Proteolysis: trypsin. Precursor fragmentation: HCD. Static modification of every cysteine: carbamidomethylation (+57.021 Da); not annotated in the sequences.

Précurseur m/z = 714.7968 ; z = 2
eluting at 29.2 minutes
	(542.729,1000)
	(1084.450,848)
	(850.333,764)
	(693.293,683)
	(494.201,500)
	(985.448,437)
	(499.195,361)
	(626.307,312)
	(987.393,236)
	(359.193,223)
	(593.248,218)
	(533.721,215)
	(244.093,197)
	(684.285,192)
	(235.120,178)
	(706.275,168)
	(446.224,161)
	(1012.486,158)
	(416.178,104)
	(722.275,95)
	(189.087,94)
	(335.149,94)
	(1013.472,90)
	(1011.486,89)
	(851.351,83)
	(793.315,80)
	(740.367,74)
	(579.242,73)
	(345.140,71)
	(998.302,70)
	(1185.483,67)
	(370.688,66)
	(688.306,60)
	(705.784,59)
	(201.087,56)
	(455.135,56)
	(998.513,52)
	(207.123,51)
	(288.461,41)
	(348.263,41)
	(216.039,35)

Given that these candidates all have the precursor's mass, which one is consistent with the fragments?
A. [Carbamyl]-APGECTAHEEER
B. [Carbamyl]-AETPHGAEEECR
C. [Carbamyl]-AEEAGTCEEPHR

Result: B, [Carbamyl]-AETPHGAEEECR. Matched b and y ions stand at 0 for A, 13 for B and 3 for C.

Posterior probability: 0.99
Assigned peaks: int. AE (201.087), int. PH-CO (207.123), int. PH (235.120), b2 (244.093), y2 (335.149), b3 (345.140), y8^2 (494.201), y9-H2O^2 (533.721), y9^2 (542.729), b5 (579.242), y10^2 (593.248), parent-H2O^2 (705.784), parent-NH3^2 (706.275), y5 (722.275), y6 (793.315), y7 (850.333), y8 (987.393), y9 (1084.450), y10 (1185.483)